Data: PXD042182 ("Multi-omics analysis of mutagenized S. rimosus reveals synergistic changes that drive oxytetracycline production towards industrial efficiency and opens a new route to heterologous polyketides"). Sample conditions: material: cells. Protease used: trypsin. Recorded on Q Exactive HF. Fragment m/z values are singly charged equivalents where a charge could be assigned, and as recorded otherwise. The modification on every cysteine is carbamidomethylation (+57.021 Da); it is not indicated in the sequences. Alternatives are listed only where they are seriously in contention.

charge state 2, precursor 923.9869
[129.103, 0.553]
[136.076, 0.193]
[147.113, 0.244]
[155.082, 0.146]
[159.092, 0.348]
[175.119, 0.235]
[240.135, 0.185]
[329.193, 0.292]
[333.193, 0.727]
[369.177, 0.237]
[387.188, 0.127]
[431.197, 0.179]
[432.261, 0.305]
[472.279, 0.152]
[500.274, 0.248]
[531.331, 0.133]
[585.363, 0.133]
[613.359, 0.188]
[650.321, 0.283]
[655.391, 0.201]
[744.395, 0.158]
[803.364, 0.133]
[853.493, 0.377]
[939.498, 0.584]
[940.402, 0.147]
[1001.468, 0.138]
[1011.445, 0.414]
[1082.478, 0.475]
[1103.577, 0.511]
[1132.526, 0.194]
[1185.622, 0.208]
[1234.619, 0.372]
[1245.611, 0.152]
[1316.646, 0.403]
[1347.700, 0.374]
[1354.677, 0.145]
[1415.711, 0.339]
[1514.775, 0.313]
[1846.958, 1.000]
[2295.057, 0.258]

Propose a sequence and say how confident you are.
1) KEEILMGSDELAVVWK, high

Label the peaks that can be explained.
1846.958 [precursor] | 333.193 [y2] | 129.103 [y1-H2O] | 1103.577 [y10] | 1316.646 [b12] | 1347.700 [y12] | 1234.619 [y11] | 159.092 [imm W] | 1415.711 [b13] | 1514.775 [b14] | 432.261 [y3] | 650.321 [b12-NH3²⁺] | 500.274 [b4] | 147.113 [y1] | 369.177 [b3-H2O] | 1132.526 [b10] | 613.359 [b5] | 240.135 [b2-H2O] | 744.395 [b6] | 472.279 [a4] | 1245.611 [b11] | 585.363 [a5] | 531.331 [y4] | 387.188 [b3]